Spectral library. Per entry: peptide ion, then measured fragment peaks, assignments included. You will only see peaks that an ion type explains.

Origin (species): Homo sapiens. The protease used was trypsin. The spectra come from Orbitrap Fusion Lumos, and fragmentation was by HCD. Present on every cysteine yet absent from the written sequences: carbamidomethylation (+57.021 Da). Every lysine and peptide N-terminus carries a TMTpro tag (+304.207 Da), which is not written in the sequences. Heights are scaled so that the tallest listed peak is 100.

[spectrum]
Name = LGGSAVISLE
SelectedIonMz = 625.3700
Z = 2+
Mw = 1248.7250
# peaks
148.0606: 18 y1
173.1285: 38 internal IS-CO
183.1128: 6 internal IS-H2O
201.1233: 21 internal IS
261.1447: 20 y2
282.1812: 11 internal VIS-H2O
300.1918: 2 internal VIS
305.2145: 3 tag ion
348.1767: 4 y3
390.3042: 2 a1
418.2989: 14 b1
475.3206: 2 b2
532.3418: 4 b3
591.3779: 2 a4
601.3632: 12 b4-H2O
619.3736: 20 b4
662.4166: 6 a5
672.4010: 7 b5-H2O
690.4106: 100 b5
761.4841: 6 a6
789.4790: 65 b6
902.5629: 7 b7
971.5841: 12 b8-H2O
989.5944: 3 b8
Reliability: very strong, 99%

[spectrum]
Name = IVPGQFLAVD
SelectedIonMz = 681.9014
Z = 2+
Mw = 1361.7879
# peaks
120.0808: 49 imm(F)
143.1179: 6 internal AV-CO
157.1336: 1 internal LA-CO
171.1127: 4 internal AV
185.1282: 2 internal LA
233.1129: 4 y2
233.1644: 5 internal FL-CO
261.1596: 5 internal FL
283.1397: 36 internal PGQ
305.2143: 2 tag ion
332.1969: 3 internal FLA
390.3041: 2 a1
418.2985: 14 b1
430.2079: 5 internal PGQF
489.3718: 2 a2
517.3669: 100 b2
543.2916: 2 internal PGQFL
614.3287: 1 internal PGQFLA
671.4409: 10 b4
771.5045: 3 a5
799.4990: 90 b5
918.5718: 3 a6
929.5385: 1 b6-NH3
946.5671: 35 b6
1059.6525: 4 b7
1130.6863: 2 b8
Reliability: very strong, 99%

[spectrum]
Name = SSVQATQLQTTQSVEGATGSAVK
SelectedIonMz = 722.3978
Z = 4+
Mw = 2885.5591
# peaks
159.0764: 4 internal TG
212.1026: 9 internal TQ-H2O
230.1131: 22 internal TQ
275.6973: 4 y2 2+
283.1393: 11 internal QAT-H2O
301.1507: 6 internal QAT
370.2081: 4 internal QLQ
451.3198: 100 y1
461.2675: 6 b2-H2O
479.2783: 14 b2
550.3882: 90 y2
578.3470: 40 b3
621.4247: 30 y3
706.4050: 38 b4
708.4573: 17 y4
747.4680: 5 y5-H2O
765.4786: 30 y5
777.4418: 40 b5
848.5162: 5 y6-H2O
860.4772: 10 b6-H2O
866.5245: 14 y6
878.4888: 19 b6
976.5712: 7 y8-H2O
988.5393: 6 b7-H2O
994.5840: 7 y8
1006.5468: 29 b7
1105.6136: 5 y9-H2O
1119.6312: 24 b8
1123.6270: 8 y9
1247.6908: 11 b9
Reliability: very strong, 99%

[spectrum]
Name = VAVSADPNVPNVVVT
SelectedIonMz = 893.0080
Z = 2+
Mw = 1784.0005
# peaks
201.1231: 4 y2-H2O
305.2142: 5 tag ion
311.1711: 100 internal PNV
327.1297: 3 internal DPN
404.2823: 18 b1
410.2395: 42 internal VPNV
475.3201: 15 b2
509.3077: 10 internal PNVVV
574.3884: 25 b3
621.3354: 5 internal PNVPNV
628.3644: 10 y6
661.4204: 11 b4
714.4493: 5 b5-H2O
732.4579: 15 b5
847.4836: 97 b6
1058.5779: 29 b8
1059.5815: 29 b8 iso1
1129.6464: 5 a9
1157.6448: 37 b9
Reliability: very strong, 99%

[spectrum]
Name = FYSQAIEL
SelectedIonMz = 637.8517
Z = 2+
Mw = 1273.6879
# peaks
136.0759: 23 imm(Y)
243.1339: 73 y2-H2O
452.2837: 50 b1
615.3475: 47 b2
684.3684: 31 b3-H2O
702.3792: 18 b3
830.4375: 70 b4
901.4743: 100 b5
Reliability: very strong, 99%

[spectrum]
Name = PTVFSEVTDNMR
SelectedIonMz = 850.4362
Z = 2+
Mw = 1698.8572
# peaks
175.1187: 23 y1
289.1327: 5 y2-NH3
305.2143: 16 tag ion
306.1595: 9 y2
403.1755: 11 y3-NH3
420.2020: 100 y3
475.3198: 6 a2
503.3152: 20 b2
535.2289: 6 y4
574.3900: 11 a3
584.3735: 8 b3-H2O
602.3834: 32 b3
636.2765: 9 y5
721.4564: 4 a4
735.3455: 21 y6
749.4518: 20 b4
818.4727: 4 b5-H2O
836.4830: 8 b5
841.4302: 20 precursor-H2O 2+
947.5125: 7 b6-H2O
951.4184: 24 y8
965.5263: 24 b6
1064.5946: 12 b7
1098.4868: 46 y9
1197.5558: 17 y10
1280.6694: 19 b9
1298.6028: 15 y11
1394.7078: 6 b10
Reliability: strong, 90%